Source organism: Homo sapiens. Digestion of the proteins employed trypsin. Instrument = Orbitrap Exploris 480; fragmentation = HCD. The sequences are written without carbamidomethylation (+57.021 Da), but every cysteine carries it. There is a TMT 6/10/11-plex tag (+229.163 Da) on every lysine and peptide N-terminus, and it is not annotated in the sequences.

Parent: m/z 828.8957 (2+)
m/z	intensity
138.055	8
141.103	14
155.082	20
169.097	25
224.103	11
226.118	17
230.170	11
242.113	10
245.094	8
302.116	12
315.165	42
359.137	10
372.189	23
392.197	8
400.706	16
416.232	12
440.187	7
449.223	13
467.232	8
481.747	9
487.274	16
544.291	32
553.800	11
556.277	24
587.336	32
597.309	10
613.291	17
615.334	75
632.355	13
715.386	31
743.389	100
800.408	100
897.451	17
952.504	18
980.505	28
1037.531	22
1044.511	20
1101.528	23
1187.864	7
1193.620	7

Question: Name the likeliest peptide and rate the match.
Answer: GEAGAQGPM[Oxidation]GPSGPAGA (85%) / GEAGAQGP[Oxidation]MGPSGPAGA (15%)
Localization is not certain.

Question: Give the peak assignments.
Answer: {"800.408": "b7", "743.389": "b6", "615.334": "b5", "315.165": "y4", "544.291": "b4", "587.336": "a5", "980.505": "b9-CH4SO", "169.097": "int. PA", "556.277": "y7", "372.189": "y5", "1101.528": "b10", "1044.511": "b9", "155.082": "int. GP", "613.291": "y8", "897.451": "b8", "226.118": "int. GPA", "487.274": "b3", "141.103": "int. PA-CO", "302.116": "int. GPM[Oxidation]", "416.232": "b2", "230.170": "intact tag", "224.103": "int. GPS-H2O", "597.309": "b5-H2O", "359.137": "int. GPM[Oxidation]G", "242.113": "int. GPS", "245.094": "int. PM[Oxidation]"}

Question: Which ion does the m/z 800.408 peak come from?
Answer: m/z 800.408 is b7: the first 7 residues (GEAGAQG), charge 1+.

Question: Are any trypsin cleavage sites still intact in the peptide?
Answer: No missed cleavages.

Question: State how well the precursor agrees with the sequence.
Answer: The calculated value is m/z 828.8961, and the resulting error is -0.5 ppm.